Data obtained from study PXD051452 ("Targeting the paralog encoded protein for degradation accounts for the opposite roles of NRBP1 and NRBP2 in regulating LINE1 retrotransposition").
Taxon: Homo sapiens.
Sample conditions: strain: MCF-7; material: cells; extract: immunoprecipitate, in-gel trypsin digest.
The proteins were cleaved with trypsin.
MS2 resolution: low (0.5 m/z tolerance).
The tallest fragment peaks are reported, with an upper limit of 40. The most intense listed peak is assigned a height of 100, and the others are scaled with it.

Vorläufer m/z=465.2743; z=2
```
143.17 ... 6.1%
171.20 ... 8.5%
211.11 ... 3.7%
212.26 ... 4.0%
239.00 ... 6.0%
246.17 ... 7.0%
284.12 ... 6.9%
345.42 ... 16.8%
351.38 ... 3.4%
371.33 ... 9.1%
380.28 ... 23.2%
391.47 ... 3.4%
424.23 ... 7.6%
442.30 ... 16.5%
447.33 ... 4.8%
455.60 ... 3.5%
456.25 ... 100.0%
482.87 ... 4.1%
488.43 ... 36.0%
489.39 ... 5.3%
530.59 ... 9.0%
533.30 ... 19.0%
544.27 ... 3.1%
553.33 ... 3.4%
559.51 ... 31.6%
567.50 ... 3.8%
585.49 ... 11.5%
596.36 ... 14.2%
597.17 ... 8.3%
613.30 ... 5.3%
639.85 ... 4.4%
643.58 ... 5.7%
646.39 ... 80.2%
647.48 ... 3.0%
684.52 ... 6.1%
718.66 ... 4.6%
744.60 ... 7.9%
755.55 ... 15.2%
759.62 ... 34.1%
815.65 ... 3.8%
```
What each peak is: {"a2": 143.17, "b2": 171.20, "y2": 246.17, "b3": 284.12, "y3": 345.42, "b4": 371.33, "y7 2+": 380.28, "b5-H2O": 424.23, "b5": 442.30, "parent-H2O 2+": 456.25, "y4": 488.43, "y4 isotope": 489.39, "y5": 559.51, "b6-H2O": 567.50, "b6": 585.49, "y6": 646.39, "y6 isotope": 647.48, "b7": 684.52, "b8": 755.55, "y7": 759.62}
Plausible peptides:
- GLLSAE(me)VAR (good, 90%)
Modified residues: methylation on E6
Formula: C40H72N12O13
Calculated mass: 928.5342 Da
Mass error: -0.1 ppm
Matched intensity: 78%
Cleavages seen: 7 of 8
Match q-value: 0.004